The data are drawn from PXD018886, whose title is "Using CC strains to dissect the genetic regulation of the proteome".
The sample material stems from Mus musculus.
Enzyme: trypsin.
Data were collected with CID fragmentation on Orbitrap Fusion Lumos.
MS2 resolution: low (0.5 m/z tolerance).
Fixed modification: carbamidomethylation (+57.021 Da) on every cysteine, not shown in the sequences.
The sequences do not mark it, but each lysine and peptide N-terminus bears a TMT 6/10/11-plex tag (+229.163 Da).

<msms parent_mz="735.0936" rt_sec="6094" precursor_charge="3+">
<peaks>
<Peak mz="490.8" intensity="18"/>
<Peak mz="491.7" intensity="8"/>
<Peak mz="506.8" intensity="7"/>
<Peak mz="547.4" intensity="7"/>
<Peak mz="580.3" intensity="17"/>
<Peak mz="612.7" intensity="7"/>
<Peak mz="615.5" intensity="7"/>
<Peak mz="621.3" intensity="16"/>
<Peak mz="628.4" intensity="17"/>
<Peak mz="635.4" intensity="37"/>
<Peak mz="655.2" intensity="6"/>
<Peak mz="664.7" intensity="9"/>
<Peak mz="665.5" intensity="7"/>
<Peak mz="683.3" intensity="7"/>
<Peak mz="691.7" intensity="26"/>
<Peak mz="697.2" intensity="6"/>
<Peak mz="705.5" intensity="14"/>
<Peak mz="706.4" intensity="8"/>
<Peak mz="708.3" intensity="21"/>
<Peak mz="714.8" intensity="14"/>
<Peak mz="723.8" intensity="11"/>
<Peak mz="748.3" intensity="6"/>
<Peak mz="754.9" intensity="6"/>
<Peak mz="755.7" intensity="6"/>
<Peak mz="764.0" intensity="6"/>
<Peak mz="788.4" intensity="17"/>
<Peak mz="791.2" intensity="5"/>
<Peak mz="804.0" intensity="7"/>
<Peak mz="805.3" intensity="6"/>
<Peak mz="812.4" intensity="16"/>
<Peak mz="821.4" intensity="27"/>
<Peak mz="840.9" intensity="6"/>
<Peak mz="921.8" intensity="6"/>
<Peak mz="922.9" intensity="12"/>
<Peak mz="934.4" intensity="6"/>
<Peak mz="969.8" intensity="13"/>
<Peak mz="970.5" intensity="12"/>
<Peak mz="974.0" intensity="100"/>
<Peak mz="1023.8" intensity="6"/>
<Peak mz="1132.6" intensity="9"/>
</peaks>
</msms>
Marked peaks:
y3 +GFK: 580.3
y4 +Q: 708.3
y5 +L: 821.4
y11^2: 788.4
y14^3 +AVD: 621.3
b4: 628.4
b8: 1132.6
b9^2 +H: 635.4
b10^2 +L: 691.7
b11^2 +L: 748.3
b12^2 +Q: 812.4
b13^2 +G: 840.9
ID: LAVDYLNNHLLQGFK 0.99
Monoisotopic mass: 2202.2567 Da
Precursor mass error: +1.0 ppm
Explained intensity: 40%
Bonds covered: 8 of 14
Source protein: Alpha-2-HS-glycoprotein (Ahsg, P29699)
Taxon: Mus musculus
Precursor neutral mass: 2202.259 Da